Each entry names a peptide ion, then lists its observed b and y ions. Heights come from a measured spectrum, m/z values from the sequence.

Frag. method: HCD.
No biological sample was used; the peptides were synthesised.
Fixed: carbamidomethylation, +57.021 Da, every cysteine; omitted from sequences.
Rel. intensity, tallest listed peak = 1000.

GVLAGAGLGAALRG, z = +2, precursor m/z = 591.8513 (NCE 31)
1) (157.097 70) [b2]
2) (232.140 40) [y2]
3) (270.181 430) [b3]
4) (341.218 110) [b4]
5) (345.224 40) [y3]
6) (398.240 50) [b5]
7) (416.262 90) [y4]
8) (421.746 10) [y10^2]
9) (457.264 60) [y11^2]
10) (469.277 80) [b6]
11) (487.299 80) [y5]
12) (513.806 40) [y12^2]
13) (526.298 40) [b7]
14) (544.320 620) [y6]
15) (554.335 10) [b13^2]
16) (639.382 40) [b8]
17) (657.404 170) [y7]
18) (714.426 740) [y8]
19) (767.441 20) [b10]
20) (785.463 260) [y9]
21) (842.484 1000) [y10]
22) (913.521 500) [y11]
23) (1026.605 30) [y12]

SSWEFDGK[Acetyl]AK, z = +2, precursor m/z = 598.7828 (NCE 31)
1) (147.113 100) [y1]
2) (175.071 80) [b2]
3) (218.150 120) [y2]
4) (361.151 60) [b3]
5) (388.255 60) [y3]
6) (445.277 320) [y4]
7) (490.193 30) [b4]
8) (511.751 70) [y8^2]
9) (560.304 380) [y5]
10) (707.372 1000) [y6]
11) (836.415 780) [y7]
12) (1022.494 210) [y8]

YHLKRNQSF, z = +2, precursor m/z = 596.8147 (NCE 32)
1) (166.086 30) [y1]
2) (253.118 30) [y2]
3) (301.130 740) [b2]
4) (414.214 190) [b3]
5) (446.754 30) [y7^2]
6) (470.759 70) [b7^2]
7) (514.275 130) [b8^2]
8) (515.283 580) [y8^2]
9) (651.321 120) [y5]
10) (698.410 20) [b5]
11) (779.416 430) [y6]
12) (812.453 20) [b6]
13) (892.500 1000) [y7]
14) (1029.559 20) [y8]

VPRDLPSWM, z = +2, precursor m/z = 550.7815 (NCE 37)
1) (150.058 440) [y1]
2) (197.128 30) [b2]
3) (234.632 20) [b4^2]
4) (291.174 20) [b5^2]
5) (336.138 140) [y2]
6) (339.700 40) [b6^2]
7) (353.230 60) [b3]
8) (468.257 290) [b4]
9) (520.222 20) [y4]
10) (581.341 460) [b5]
11) (678.393 40) [b6]
12) (765.425 1000) [b7]
13) (951.505 130) [b8]
14) (1001.487 140) [y8]

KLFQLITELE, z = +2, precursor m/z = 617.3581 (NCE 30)
1) (148.060 880) [y1]
2) (242.186 40) [b2]
3) (261.145 770) [y2]
4) (372.244 50) [b6^2]
5) (390.187 40) [y3]
6) (422.768 70) [b7^2]
7) (487.289 30) [b8^2]
8) (491.235 110) [y4]
9) (517.313 50) [b4]
10) (604.319 20) [y5]
11) (630.397 280) [b5]
12) (743.481 470) [b6]
13) (844.529 170) [b7]
14) (973.572 1000) [b8]
15) (1086.656 290) [b9]

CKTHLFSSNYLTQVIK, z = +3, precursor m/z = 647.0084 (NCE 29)
1) (147.113 450) [y1]
2) (260.197 260) [y2]
3) (264.123 30) [b4^2]
4) (294.689 20) [y5^2]
5) (320.665 360) [b5^2]
6) (359.265 170) [y3]
7) (390.181 40) [b3]
8) (394.200 490) [b6^2]
9) (432.763 20) [y7^2]
10) (437.716 210) [b7^2]
11) (481.232 100) [b8^2]
12) (487.324 150) [y4]
13) (527.240 360) [b4]
14) (538.253 440) [b9^2]
15) (588.372 980) [y5]
16) (619.785 460) [b10^2]
17) (640.324 390) [b5]
18) (676.327 170) [b11^2]
19) (701.456 1000) [y6]
20) (726.851 80) [b12^2]
21) (787.392 170) [b6]
22) (790.880 100) [b13^2]
23) (825.946 70) [y14^2]
24) (840.414 140) [b14^2]
25) (864.519 550) [y7]
26) (874.424 80) [b7]
27) (961.456 100) [b8]
28) (978.562 210) [y8]
29) (1065.594 220) [y9]
30) (1075.499 220) [b9]
31) (1152.626 370) [y10]
32) (1238.562 70) [b10]
33) (1299.694 100) [y11]

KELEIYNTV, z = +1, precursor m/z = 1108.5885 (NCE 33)
1) (219.134 40) [y2]
2) (258.145 410) [b2]
3) (333.177 70) [y3]
4) (371.229 560) [b3]
5) (496.240 50) [y4]
6) (500.271 800) [b4]
7) (613.356 1000) [b5]
8) (776.419 600) [b6]
9) (890.462 270) [b7]
10) (991.509 200) [b8]

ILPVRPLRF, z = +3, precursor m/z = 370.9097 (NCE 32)
1) (166.086 20) [y1]
2) (227.175 40) [b2]
3) (344.716 20) [y5^2]
4) (394.250 110) [y6^2]
5) (435.271 20) [y3]
6) (442.777 1000) [y7^2]
7) (499.319 140) [y8^2]
8) (532.324 120) [y4]

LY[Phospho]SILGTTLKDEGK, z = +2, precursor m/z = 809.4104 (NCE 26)
1) (147.113 230) [y1]
2) (204.134 280) [y2]
3) (333.177 210) [y3]
4) (357.121 390) [b2]
5) (444.153 460) [b3]
6) (448.204 180) [y4]
7) (557.237 560) [b4]
8) (576.299 120) [y5]
9) (631.354 240) [y12^2]
10) (670.321 230) [b5]
11) (689.383 110) [y6]
12) (752.868 180) [y13^2]
13) (790.430 250) [y7]
14) (891.478 180) [y8]
15) (948.500 1000) [y9]
16) (1061.584 500) [y10]
17) (1261.700 210) [y12]
18) (1285.644 150) [b11]
19) (1414.687 150) [b12]
20) (1471.708 50) [b13]